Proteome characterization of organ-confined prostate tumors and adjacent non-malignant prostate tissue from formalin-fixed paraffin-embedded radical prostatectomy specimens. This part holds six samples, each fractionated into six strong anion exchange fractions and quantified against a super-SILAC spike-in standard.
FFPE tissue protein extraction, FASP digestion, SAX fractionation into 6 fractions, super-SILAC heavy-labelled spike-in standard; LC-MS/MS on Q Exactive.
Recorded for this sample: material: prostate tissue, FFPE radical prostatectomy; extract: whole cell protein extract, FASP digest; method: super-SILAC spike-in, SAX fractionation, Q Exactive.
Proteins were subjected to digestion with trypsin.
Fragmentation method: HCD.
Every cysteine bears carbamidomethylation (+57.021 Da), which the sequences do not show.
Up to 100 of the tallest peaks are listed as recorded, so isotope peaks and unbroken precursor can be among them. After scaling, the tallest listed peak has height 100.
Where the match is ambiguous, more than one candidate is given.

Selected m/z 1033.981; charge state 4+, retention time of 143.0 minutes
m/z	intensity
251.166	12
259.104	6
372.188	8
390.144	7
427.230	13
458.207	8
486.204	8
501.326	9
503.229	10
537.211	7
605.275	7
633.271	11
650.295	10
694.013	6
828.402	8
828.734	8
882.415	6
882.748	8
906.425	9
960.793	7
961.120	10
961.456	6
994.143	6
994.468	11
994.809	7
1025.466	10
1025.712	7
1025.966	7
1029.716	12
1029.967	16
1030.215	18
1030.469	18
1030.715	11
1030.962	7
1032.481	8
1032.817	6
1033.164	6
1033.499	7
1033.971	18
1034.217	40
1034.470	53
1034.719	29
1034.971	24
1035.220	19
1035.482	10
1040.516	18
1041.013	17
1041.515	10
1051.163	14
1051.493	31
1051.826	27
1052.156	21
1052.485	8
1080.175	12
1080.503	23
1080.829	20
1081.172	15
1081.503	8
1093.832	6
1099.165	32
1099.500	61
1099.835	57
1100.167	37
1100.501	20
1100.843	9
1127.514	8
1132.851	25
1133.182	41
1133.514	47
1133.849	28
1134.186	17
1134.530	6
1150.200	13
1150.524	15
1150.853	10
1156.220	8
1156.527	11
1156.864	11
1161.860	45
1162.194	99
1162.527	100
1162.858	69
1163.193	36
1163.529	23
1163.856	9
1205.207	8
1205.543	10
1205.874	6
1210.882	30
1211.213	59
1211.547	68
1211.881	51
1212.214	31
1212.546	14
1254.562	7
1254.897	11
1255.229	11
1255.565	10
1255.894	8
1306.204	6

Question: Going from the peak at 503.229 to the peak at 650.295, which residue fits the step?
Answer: Here the gap is 147.066, a match for phenylalanine (F) with its residue mass of 147.068.

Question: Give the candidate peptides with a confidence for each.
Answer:
1. LSGNMFSTGSGNTYAYGVMDSGYRPNLSPEEAYDLGRR: high, 99%

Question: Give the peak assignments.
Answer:
* 501.326 = y4
* 251.166 = y4 2+
* 1040.516 = y18 2+
* 694.013 = y18 3+
* 882.415 = y23 3+
* 994.143 = y26 3+
* 1051.163 = y28 3+
* 1080.175 = y29 3+
* 1099.165 = y30 3+
* 1132.851 = y31 3+
* 1161.860 = y32 3+
* 1210.882 = y33 3+
* 372.188 = b4
* 503.229 = b5
* 650.295 = b6
* 1254.562 = b13
* 486.204 = b5-NH3
* 633.271 = b6-NH3
* 1029.716 = precursor-NH3 4+
* 1033.971 = precursor 4+
* 259.104 = internal-SGN
* 390.144 = internal-SGNM
* 882.748 = y23 3+ isotope
* 1029.967 = precursor-NH3 4+ isotope
* 1030.215 = precursor-NH3 4+ 2nd isotope
* 1030.469 = precursor-NH3 4+ 3rd isotope
* 1034.217 = precursor 4+ isotope
* 1034.470 = precursor 4+ 2nd isotope
* 1034.719 = precursor 4+ 3rd isotope
* 1041.013 = y18 2+ isotope
* 1041.515 = y18 2+ 2nd isotope
* 1051.493 = y28 3+ isotope
* 1051.826 = y28 3+ 2nd isotope
* 1052.156 = y28 3+ 3rd isotope
* 1080.503 = y29 3+ isotope
* 1080.829 = y29 3+ 2nd isotope
* 1081.172 = y29 3+ 3rd isotope
* 1099.500 = y30 3+ isotope
* 1099.835 = y30 3+ 2nd isotope
* 1100.167 = y30 3+ 3rd isotope
* 1133.182 = y31 3+ isotope
* 1133.514 = y31 3+ 2nd isotope
* 1133.849 = y31 3+ 3rd isotope
* 1162.194 = y32 3+ isotope
* 1162.527 = y32 3+ 2nd isotope
* 1162.858 = y32 3+ 3rd isotope
* 1211.213 = y33 3+ isotope
* 1211.547 = y33 3+ 2nd isotope
* 1211.881 = y33 3+ 3rd isotope
* 1255.565 = b13 isotope